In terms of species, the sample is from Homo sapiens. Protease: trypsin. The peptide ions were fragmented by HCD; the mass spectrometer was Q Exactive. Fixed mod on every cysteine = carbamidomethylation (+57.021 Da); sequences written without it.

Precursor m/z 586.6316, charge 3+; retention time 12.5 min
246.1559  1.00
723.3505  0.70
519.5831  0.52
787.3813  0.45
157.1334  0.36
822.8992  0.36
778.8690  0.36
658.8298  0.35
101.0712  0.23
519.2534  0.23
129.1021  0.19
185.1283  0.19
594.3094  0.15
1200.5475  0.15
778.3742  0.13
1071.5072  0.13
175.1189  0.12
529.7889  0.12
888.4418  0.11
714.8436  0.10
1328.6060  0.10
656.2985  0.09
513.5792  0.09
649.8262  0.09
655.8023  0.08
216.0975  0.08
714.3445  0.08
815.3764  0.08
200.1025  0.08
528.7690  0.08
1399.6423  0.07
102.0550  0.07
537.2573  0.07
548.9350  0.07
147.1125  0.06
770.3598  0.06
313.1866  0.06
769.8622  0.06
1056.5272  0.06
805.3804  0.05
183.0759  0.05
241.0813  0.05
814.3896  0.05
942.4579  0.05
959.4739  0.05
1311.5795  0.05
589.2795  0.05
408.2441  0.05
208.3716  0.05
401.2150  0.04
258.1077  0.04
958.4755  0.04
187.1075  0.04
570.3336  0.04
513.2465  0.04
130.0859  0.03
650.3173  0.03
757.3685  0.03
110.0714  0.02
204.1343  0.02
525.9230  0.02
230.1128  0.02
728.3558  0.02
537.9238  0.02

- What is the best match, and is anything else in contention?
  - LAQEEENEKLRGDAR (confidence 99%)

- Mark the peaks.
  101.0712: imm Q | 102.0550: imm E | 157.1334: a2 | 175.1189: y1 | 185.1283: b2 | 200.1025: int AQ | 230.1128: int QE-CO | 246.1559: y2 | 258.1077: int QE | 313.1866: b3 | 408.2441: y7++ | 529.7889: y9++ | 548.9350: y14+++ | 594.3094: y10++ | 649.8262: y11-H2O++ | 650.3173: y11-NH3++ | 658.8298: y11++ | 714.3445: y12-H2O++ | 714.8436: y12-NH3++ | 723.3505: y12++ | 778.3742: y13-H2O++ | 778.8690: y13-NH3++ | 787.3813: y13++ | 814.3896: y14-NH3++ | 822.8992: y14++